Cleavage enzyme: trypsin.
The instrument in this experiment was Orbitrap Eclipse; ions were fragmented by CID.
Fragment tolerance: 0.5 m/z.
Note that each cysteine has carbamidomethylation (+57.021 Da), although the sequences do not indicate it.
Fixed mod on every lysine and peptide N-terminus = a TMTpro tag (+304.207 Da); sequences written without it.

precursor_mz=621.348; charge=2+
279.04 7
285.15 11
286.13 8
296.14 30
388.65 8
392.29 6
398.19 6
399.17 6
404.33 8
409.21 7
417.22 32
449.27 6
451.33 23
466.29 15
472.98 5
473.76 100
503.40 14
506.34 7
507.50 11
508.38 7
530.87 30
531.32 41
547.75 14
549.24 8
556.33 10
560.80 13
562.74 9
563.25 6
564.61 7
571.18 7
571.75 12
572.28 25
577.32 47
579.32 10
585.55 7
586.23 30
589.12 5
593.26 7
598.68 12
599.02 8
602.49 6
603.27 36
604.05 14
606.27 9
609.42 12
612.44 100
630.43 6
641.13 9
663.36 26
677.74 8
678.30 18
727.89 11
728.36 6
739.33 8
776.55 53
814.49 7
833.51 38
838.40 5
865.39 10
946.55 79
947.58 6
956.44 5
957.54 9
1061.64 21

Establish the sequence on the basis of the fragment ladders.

Converting the precursor at m/z 621.348 (2+) to neutral mass gives 1240.681 Da.

From the C-terminus, the y series, with water plus one proton (19.018) as its origin:
y2 296.14: +277.12 = possibly N + Y
y3 409.21: +113.07 = L/I
y4 466.29: +57.08 = G
y5 579.32: +113.03 = L/I
y6 739.33: +160.01 = C(+57.02)
y7 838.40: +99.07 = V
MH+ exceeds the last y ion by 403.29, corresponding to V with the terminal +304.21

Series: b; read from: N-terminus; start: a proton (1.007):
b1 404.33: +403.32 = V with the terminal +304.21
b2 503.40: +99.07 = V
b3 663.36: +159.96 = C(+57.02)
b4 776.55: +113.19 = L/I
b5 833.51: +56.96 = G
b6 946.55: +113.04 = L/I
The whole peptide (MH+ - H2O) lies 277.13 above the last b ion, matching possibly N + Y

The steps fix VVCLGL[gap 277.12], where a mass stands for residues that they leave open. Each L may be isoleucine.

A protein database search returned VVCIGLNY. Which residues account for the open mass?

The gap of 277.12 is NY, calculated 277.106.
Whole peptide: calculated 1240.681 Da, measured 1240.681.

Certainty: secure
Identified fragments:
y2 +NY 296.14
y3 +L 409.21
y4 +G 466.29
y5 +I 579.32
y6 +C 739.33
y7 +V 838.40
b1 +V 404.33
b2 +V 503.40
b3 +C 663.36
b4 +I 776.55
b5 +G 833.51
b6 +L 946.55
y2-NH3 279.04
y3-NH3 392.29
y4-NH3 449.27
p-H2O++ 612.44
b6 iso1 947.58